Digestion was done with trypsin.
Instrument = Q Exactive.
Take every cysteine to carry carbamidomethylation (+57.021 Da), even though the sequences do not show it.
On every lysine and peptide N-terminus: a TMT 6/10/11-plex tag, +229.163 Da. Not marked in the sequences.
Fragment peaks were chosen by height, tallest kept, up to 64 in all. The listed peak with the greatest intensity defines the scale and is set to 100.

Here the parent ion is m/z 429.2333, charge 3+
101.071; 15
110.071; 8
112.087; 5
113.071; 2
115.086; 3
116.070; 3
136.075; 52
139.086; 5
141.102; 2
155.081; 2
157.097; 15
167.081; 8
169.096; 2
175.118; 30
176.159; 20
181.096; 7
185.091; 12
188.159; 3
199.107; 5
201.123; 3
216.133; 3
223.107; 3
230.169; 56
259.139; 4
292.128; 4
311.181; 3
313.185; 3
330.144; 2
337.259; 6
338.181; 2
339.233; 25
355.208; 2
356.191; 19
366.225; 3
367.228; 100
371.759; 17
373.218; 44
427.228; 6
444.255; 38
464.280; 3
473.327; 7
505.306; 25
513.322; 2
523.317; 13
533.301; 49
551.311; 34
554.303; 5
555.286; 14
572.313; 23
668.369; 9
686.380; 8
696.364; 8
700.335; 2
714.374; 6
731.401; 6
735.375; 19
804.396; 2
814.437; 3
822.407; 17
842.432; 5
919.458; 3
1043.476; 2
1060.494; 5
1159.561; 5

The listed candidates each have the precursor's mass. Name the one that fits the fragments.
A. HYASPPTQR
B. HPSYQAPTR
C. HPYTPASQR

B

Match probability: 99%
Labelled peaks:
ion	m/z
imm. Q	101.071
imm. H	110.071
imm. R-NH3	112.087
imm. Y	136.075
internal AP-CO	141.102
internal PS-CO	157.097
internal PS-H2O	167.081
internal AP	169.096
y1	175.118
internal PT-H2O	181.096
internal PS	185.091
internal PT	199.107
intact tag	230.169
y2-NH3	259.139
internal YQ	292.128
a1	339.233
y3-H2O	355.208
y3-NH3	356.191
b1	367.228
y3	373.218
y4-NH3	427.228
y4	444.255
b2	464.280
a3	523.317
b3-H2O	533.301
b3	551.311
y5-H2O	554.303
y5-NH3	555.286
y5	572.313
a4	686.380
b4-H2O	696.364
b4	714.374
y6	735.375
y7-H2O	804.396
a5	814.437
y7	822.407
b5	842.432
y8	919.458